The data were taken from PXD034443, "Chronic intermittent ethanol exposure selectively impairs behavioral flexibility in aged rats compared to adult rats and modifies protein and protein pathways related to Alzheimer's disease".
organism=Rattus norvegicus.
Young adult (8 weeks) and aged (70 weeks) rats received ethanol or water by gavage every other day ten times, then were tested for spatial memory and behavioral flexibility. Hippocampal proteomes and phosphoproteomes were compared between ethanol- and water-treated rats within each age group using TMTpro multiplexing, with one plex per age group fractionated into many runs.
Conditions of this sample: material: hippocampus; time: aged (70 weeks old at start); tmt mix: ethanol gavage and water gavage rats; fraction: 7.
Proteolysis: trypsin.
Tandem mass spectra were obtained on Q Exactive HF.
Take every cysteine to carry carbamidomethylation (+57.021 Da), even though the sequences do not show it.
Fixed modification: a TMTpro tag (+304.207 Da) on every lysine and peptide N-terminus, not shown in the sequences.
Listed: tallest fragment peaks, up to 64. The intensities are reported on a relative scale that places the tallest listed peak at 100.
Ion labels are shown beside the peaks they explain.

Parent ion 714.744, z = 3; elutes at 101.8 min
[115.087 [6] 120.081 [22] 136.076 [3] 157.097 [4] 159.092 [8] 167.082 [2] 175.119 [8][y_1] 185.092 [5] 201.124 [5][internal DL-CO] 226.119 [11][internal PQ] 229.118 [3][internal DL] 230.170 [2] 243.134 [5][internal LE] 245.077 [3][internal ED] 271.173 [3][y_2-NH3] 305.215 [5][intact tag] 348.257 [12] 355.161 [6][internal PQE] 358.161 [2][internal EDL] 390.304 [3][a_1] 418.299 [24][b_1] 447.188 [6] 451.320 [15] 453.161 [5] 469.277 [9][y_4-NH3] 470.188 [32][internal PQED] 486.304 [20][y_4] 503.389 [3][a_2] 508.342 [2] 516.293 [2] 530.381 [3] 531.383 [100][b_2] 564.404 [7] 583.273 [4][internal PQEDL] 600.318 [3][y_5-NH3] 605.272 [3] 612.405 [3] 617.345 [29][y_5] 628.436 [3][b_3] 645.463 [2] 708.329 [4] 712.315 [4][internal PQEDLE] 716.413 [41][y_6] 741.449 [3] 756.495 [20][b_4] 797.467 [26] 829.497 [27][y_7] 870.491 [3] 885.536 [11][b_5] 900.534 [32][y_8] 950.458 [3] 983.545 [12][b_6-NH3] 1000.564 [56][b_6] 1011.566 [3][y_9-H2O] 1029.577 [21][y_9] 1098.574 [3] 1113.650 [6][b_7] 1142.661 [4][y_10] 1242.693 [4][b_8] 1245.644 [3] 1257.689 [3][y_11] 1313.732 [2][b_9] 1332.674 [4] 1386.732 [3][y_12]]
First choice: LLPQEDLEALVMPTLR
Assignment confidence: confident, 99%
Not ruled out: none in contention
PTMs: only the fixed ones; Elemental formula: C90[13C]7H165N21[15N]2O28S; Matched intensity: 77%; Species: Rattus norvegicus; Observed mass: 2141.210 Da; Termini: one end was not made by the enzyme